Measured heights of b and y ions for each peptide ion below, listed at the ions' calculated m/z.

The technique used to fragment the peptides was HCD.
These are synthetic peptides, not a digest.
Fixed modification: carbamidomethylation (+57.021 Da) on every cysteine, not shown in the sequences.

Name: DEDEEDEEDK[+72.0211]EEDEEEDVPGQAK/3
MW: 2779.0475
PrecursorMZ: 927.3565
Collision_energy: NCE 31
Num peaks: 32
147.113 6 y1
202.119 1 y4++
218.150 11 y2
245.077 27 b2
250.645 3 y5++
346.208 1 y3
360.104 12 b3
403.230 5 y4
422.214 1 y8++
486.735 1 y9++
489.146 13 b4
500.283 100 y5
551.257 1 y10++
599.351 12 y6
608.770 1 y11++
618.189 11 b5
673.291 1 y12++
714.378 22 y7
733.216 8 b6
843.421 13 y8
862.258 8 b7
895.384 2 y15++
972.463 12 y9
991.301 2 b8
1101.506 3 y10
1106.328 1 b9
1216.533 11 y11
1306.444 1 b10
1345.575 3 y12
1435.487 1 b11
1564.529 1 b12
1679.556 1 b13

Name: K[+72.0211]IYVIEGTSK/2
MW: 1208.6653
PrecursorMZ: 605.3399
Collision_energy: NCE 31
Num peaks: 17
147.113 7 y1
234.145 8 y2
314.207 34 b2
317.674 1 y6++
335.193 3 y3
367.208 1 y7++
392.214 19 y4
477.271 17 b3
521.257 17 y5
576.339 3 b4
634.341 34 y6
689.423 1 b5
733.409 25 y7
818.466 1 b6
875.487 2 b7
896.472 100 y8
1009.556 12 y9

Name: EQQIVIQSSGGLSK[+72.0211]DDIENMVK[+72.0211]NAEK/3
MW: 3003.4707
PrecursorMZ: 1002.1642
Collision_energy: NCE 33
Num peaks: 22
147.113 24 y1
258.108 27 b2
276.155 19 y2
347.193 31 y3
386.167 64 b3
461.235 80 y4
499.251 50 b4
598.320 49 b5
661.352 100 y5
711.404 20 b6
760.420 63 y6
839.462 7 b7
891.460 30 y7
926.494 8 b8
1005.503 61 y8
1127.569 8 b11
1134.546 77 y9
1247.630 21 y10
1362.657 17 y11
1477.684 45 y12
1677.800 9 y13
1764.832 16 y14

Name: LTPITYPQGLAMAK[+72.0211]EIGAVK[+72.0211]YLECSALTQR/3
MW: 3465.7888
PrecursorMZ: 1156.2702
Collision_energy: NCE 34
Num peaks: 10
175.119 100 y1
215.139 41 b2
303.178 32 y2
312.192 44 b3
404.225 63 y3
517.309 23 y4
675.378 24 y6
689.387 29 b6
971.520 24 b9
1471.244 32 y25++

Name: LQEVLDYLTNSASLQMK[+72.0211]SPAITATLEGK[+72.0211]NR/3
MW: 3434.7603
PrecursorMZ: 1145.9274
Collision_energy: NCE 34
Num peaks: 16
175.119 80 y1
242.150 61 b2
371.193 40 b3
470.261 34 b4
546.299 64 y4
675.342 36 y5
788.426 23 y6
861.435 29 b7
889.474 44 y7
960.511 37 y8
974.519 19 b8
1061.559 93 y9
1174.643 22 y10
1342.733 100 y12
1429.765 73 y13
1629.881 19 y14

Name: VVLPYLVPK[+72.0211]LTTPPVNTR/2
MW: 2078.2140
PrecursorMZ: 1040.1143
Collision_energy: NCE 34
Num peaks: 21
175.119 11 y1
199.144 11 b2
276.167 1 y2
312.228 4 b3
390.210 2 y3
409.281 1 b4
541.336 1 b9++
572.344 13 b5
648.370 5 y11++
683.383 20 y6
685.428 4 b6
784.431 4 y7
784.497 2 b7
885.479 9 y8
998.563 6 y9
1198.679 3 y10
1295.732 100 y11
1394.800 16 y12
1507.884 4 y13
1670.948 1 y14
1768.000 7 y15

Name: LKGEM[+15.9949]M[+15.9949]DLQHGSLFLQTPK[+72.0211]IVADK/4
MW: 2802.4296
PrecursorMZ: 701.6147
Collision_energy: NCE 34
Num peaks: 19
147.113 21 y1
242.186 9 b2
262.140 10 y2
333.177 11 y3
421.753 40 y7++
428.250 5 b4
432.245 16 y4
472.277 7 y8++
545.329 100 y5
680.305 20 b12++
736.847 33 b13++
745.445 6 y6
810.381 43 b14++
842.498 82 y7
866.923 16 b15++
930.953 9 b16++
943.546 90 y8
1071.604 32 y9
1078.491 5 b9

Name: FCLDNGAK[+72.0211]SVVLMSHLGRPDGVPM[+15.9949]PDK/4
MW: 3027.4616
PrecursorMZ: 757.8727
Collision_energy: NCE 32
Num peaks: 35
147.113 89 y1
262.140 41 y2
359.193 83 y3
478.910 6 y13+++
486.229 29 y9++
506.228 20 y4
551.601 15 y15+++
564.279 12 y10++
582.771 10 b10++
592.790 34 y11++
603.281 25 y5
622.318 5 y17+++
655.341 3 y18+++
707.282 2 b6
717.862 14 y13++
751.057 6 y20+++
761.378 14 y14++
774.736 11 y21+++
793.743 6 y22+++
797.884 1 b14++
826.898 93 y15++
883.440 49 y16++
932.974 100 y17++
982.508 22 y18++
1026.024 85 y19++
1029.517 3 b18++
1126.082 12 y20++
1161.601 9 y21++
1184.573 12 y11
1190.112 8 y22++
1262.128 4 b23++
1263.604 3 b11
1297.657 5 y12
1304.646 2 y24++
1765.872 2 y16

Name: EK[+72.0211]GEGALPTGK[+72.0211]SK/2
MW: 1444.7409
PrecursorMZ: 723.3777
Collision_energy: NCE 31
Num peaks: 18
147.113 47 y1
234.145 17 y2
330.166 24 b2
379.190 3 b7++
387.187 20 b3
434.261 3 y3
491.282 13 y4
644.289 6 b6
658.856 4 y12++
689.383 100 y6
757.373 1 b7
802.467 22 y7
873.504 14 y8
930.525 28 y9
955.473 1 b9
1059.568 8 y10
1116.589 29 y11
1212.611 1 b11

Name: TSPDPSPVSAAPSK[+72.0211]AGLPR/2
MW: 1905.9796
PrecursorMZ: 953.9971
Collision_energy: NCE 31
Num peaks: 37
175.119 6 y1
189.087 14 b2
272.172 26 y2
286.140 2 b3
385.256 2 y3
401.167 6 b4
442.277 11 y4
484.780 2 y9++
498.219 2 b5
513.314 13 y5
563.814 1 y11++
585.251 10 b6
661.875 31 y13++
682.304 2 b7
705.391 7 y14++
713.430 2 y6
753.917 32 y15++
781.373 5 b8
800.462 4 y7
811.431 2 y16++
859.957 49 y17++
868.405 3 b9
897.515 100 y8
903.473 11 y18++
939.442 5 b10
968.552 52 y9
1010.479 4 b11
1039.589 30 y10
1126.621 57 y11
1225.690 7 y12
1322.743 66 y13
1409.775 11 y14
1506.828 28 y15
1621.854 2 y16
1635.822 1 b17
1718.907 1 y17
1805.939 1 y18